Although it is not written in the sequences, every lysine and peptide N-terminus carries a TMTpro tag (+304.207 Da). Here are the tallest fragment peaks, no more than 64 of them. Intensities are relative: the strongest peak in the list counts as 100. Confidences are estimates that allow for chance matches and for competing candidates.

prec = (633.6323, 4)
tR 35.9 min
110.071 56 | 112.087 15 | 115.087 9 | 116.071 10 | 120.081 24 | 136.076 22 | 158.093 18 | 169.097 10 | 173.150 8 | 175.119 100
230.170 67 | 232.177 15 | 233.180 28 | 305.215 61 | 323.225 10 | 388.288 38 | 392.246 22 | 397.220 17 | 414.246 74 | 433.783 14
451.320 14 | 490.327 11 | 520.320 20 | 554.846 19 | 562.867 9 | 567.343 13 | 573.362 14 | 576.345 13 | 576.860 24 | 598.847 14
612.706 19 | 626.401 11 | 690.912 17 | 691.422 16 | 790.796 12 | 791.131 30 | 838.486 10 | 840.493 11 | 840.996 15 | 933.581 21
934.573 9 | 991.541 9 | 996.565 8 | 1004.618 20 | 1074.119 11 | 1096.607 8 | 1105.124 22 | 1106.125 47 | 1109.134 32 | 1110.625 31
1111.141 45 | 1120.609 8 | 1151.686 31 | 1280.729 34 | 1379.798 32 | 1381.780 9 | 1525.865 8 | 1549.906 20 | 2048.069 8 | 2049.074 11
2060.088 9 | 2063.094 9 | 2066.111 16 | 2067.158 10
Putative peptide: STGKGIVEFASKPAAR, probability 99%
Mods: only the fixed ones; Calculated monoisotopic mass: 2530.5053 Da; Intensity explained: 41%; Bonds covered: 10 of 15; Protein match: Splicing factor, proline- and glutamine-rich (SFPQ, P23246); Position in protein: 410-425
Fragment annotation: 175.119 y1 +R, 414.246 y4 +PAA, 933.581 y6 +SK, 1004.618 y7 +A, 1151.686 y8 +F, 576.345 y8^2+, 1280.729 y9 +E, 1379.798 y10 +V, 1549.906 y12 +GI, 392.246 b1 +S, 520.320 b5^2+, 576.860 b6^2+ +I, 626.401 b7^2+ +V, 158.093 y1-17, 397.220 y4-17, 567.343 y8-18^2+, 112.087 R-17 immonium, 120.081 F immonium, 305.215 cleaved tag

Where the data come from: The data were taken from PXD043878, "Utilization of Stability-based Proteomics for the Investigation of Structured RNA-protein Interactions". Species sampled: Homo sapiens. Conditions of this sample: strain: LNCaP; material: nuclear lysate. Digestion protease: trypsin. Which instrument and fragmentation? Orbitrap Exploris 480 and HCD.